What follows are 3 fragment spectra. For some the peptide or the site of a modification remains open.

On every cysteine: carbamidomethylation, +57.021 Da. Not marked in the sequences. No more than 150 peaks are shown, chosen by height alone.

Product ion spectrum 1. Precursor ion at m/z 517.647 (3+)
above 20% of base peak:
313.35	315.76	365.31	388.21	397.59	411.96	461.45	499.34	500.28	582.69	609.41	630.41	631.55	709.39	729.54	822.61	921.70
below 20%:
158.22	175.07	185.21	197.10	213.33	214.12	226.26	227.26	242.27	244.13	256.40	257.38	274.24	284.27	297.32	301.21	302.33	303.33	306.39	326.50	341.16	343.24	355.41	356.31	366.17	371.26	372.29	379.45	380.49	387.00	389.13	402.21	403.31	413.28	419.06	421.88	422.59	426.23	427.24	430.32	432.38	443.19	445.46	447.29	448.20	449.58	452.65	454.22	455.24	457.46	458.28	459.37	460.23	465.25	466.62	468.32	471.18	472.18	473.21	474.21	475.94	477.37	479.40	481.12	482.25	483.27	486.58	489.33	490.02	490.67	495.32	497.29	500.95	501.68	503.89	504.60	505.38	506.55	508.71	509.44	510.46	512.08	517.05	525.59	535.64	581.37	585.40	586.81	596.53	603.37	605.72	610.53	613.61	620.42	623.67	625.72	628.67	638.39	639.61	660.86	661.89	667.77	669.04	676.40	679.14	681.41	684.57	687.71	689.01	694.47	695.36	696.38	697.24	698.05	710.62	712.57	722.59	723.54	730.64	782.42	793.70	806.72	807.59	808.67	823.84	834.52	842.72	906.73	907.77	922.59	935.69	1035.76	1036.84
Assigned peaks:
y1+: 175.07
y2+: 274.24
y4+: 510.46
y10++: 582.69
y11++: 639.61
b5+: 499.34
b12+++: 426.23
b5-NH3+: 482.25
Proposed sequence: VTALNRALVTVHVR with an M+2 precursor
Certainty: very weak, 35%
Alternative assignments: VTALN[+0.9840]RALVTVHVR with an M+1 precursor, very weak, 5%
The extra dalton could be deamidation or an isotope peak.

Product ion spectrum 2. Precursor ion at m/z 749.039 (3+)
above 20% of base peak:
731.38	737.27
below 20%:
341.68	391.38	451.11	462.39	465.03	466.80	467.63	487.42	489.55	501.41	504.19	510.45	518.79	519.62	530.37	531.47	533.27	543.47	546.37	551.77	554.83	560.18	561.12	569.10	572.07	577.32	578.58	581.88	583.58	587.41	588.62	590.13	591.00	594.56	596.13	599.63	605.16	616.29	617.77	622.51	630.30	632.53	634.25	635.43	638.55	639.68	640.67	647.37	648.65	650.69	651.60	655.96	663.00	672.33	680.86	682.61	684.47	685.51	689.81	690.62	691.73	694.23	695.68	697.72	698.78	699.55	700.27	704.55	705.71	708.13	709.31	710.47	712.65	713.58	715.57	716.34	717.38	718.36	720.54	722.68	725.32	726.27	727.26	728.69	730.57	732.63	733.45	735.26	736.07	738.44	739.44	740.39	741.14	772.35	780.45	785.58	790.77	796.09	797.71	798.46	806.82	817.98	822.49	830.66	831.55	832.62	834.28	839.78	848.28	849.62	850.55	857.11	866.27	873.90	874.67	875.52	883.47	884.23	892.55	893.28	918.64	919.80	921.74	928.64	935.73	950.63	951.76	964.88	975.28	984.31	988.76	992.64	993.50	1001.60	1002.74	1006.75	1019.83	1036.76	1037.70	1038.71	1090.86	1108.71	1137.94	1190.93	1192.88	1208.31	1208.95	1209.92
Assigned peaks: no ion series assigned
Proposed sequence: not identified

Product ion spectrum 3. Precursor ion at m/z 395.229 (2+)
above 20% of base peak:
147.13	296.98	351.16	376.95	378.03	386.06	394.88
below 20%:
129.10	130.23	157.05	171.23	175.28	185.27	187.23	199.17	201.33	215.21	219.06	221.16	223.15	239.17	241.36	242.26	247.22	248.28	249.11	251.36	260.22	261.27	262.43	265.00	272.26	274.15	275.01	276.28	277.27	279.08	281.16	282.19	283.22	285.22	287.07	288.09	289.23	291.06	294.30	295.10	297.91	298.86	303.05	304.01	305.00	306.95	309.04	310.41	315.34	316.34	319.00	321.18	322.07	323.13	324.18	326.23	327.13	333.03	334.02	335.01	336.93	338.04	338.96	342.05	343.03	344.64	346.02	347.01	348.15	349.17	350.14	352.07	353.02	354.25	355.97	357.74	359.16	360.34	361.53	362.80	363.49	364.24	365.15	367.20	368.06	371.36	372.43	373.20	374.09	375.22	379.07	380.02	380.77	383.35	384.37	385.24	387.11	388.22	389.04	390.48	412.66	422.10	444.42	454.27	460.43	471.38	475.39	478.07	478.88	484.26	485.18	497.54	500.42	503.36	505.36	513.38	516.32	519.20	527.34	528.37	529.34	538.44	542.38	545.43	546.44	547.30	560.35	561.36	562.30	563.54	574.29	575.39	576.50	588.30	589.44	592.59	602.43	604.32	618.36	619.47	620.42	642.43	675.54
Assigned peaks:
y1+: 147.13
y3+: 376.95
y1-H2O+: 129.10
y3-H2O+: 359.16
parent-H2O++: 386.06
y3+ 13C: 378.03
Proposed sequence: IGLQTEK with an M+1 precursor
Certainty: weak, 45%
Alternative assignments: IAVQTEK with an M+1 precursor, weak, 40%; LAEAKEK with an M+1 precursor, very weak, 5%
More than one sequence is compatible with the scan.

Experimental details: Sampled organism(s): Homo sapiens. Digestion enzyme: trypsin. Fragment tolerance: 0.5 m/z.